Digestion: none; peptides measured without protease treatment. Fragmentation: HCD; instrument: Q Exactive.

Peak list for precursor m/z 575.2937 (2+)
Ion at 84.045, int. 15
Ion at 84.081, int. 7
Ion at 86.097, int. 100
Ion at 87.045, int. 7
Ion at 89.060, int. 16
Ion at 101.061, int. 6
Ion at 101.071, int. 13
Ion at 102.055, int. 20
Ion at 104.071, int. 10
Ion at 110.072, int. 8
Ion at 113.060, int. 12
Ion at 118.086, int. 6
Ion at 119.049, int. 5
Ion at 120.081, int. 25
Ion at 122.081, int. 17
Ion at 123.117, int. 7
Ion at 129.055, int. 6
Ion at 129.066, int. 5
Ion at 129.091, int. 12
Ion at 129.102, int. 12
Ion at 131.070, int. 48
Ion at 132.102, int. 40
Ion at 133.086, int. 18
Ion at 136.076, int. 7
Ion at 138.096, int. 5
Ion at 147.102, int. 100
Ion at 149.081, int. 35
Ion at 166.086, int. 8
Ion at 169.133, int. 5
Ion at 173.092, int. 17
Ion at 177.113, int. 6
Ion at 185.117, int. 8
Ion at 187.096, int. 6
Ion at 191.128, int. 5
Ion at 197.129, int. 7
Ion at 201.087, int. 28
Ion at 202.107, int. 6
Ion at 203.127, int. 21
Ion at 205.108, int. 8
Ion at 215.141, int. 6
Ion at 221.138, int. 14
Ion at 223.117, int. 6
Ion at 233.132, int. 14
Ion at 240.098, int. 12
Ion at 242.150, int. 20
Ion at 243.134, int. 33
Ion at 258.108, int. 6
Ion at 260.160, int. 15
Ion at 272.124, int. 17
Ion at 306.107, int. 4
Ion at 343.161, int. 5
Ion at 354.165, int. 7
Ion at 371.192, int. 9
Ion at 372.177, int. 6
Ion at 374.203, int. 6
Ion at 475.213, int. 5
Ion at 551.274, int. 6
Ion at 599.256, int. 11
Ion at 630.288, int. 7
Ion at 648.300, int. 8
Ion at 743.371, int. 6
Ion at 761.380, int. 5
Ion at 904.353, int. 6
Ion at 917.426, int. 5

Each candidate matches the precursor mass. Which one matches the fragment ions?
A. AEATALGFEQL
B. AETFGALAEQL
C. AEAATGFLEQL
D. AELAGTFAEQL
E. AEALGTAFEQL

C

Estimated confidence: almost certain
Fragment annotation: {"imm. E-H2O": 84.045, "imm. L/I": 86.097, "imm. Q": 101.071, "imm. E": 102.055, "imm. F": 120.081, "y1": 132.102, "a2": 173.092, "b2": 201.087, "y2-H2O": 242.150, "y2-NH3": 243.134, "y2": 260.160, "b3": 272.124, "b4": 343.161, "y3-H2O": 371.192, "y3-NH3": 372.177, "b7-H2O": 630.288, "b7": 648.300, "b8-H2O": 743.371, "b8": 761.380}